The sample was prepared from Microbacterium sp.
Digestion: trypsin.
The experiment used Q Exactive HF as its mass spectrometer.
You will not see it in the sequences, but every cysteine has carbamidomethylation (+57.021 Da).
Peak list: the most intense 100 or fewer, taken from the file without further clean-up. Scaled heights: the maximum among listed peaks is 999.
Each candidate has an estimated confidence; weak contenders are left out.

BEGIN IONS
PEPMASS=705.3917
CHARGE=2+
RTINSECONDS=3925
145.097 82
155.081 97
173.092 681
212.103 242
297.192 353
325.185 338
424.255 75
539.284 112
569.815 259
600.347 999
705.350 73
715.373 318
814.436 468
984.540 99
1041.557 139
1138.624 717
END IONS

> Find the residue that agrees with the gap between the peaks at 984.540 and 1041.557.
Observed 57.017, residue mass 57.021, matched to glycine (G).

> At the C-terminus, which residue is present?
R (arginine).

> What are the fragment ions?
145.097 a2, 155.081 b2-H2O, 173.092 b2, 212.103 PGG internal, 325.185 AVPG internal, 424.255 PGGIV internal, 539.284 PGGIVD internal, 569.815 y12^2, 600.347 y6, 715.373 y7, 814.436 y8, 984.540 y10, 1041.557 y11, 1138.624 y12

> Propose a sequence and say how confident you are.
TAVPGGIVDPVASAR
P(correct): 0.99

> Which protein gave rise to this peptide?
Uncharacterized protein (NMQ05_16310, A0ACD4B5J6, Microbacterium maritypicum), residues 10 to 24 (shared; other genes: 1).

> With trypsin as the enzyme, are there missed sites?
No missed sites.

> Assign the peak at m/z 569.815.
You are looking at y12^2 at m/z 569.815, which corresponds to the last 12 residues (PGGIVDPVASAR), charge 2+.

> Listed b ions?
b2.